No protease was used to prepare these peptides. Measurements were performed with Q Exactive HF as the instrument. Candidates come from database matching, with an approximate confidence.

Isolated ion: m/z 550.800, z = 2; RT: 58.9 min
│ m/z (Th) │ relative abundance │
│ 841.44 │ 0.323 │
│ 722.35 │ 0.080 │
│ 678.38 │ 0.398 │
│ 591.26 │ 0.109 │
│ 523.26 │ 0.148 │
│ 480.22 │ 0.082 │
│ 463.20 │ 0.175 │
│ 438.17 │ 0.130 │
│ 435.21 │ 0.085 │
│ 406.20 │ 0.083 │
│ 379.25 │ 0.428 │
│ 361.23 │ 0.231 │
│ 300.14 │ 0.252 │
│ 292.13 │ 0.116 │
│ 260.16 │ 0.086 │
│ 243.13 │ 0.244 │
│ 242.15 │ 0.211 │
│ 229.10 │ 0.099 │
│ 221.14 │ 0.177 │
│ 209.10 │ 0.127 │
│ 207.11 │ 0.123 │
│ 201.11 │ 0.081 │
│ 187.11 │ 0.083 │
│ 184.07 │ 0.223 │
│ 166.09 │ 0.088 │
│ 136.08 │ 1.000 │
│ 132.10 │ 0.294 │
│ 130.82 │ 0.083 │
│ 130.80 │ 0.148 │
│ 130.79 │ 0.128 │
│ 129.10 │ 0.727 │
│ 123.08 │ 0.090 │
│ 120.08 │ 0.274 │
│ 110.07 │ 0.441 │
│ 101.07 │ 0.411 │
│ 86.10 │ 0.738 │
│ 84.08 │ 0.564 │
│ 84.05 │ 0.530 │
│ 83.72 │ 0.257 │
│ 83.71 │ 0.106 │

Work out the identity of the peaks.
132.10 -> y(1), 260.16 -> y(2), 722.35 -> y(6), 379.25 -> b(3), 678.38 -> b(6), 841.44 -> b(7), 242.15 -> y(2)-H2O, 243.13 -> y(2)-NH3, 406.20 -> y(3)-NH3, 361.23 -> b(3)-H2O, 201.11 -> internal-PM-CO, 229.10 -> internal-PM, 292.13 -> internal-YQ, 300.14 -> internal-PMA, 463.20 -> internal-PMAY, 591.26 -> internal-PMAYQ, 84.05 -> immonium Q-NH3, 84.08 -> immonium K-NH3, 86.10 -> immonium L/I, 101.07 -> immonium Q, 110.07 -> immonium H, 136.08 -> immonium Y

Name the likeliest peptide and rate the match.
#1 KIHPMAYQL (prob. 0.99)

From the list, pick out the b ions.
b3, b6 and b7.

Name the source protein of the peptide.
Casein kinase II subunit beta (CSNK2B, P67870), residues 191 to 199.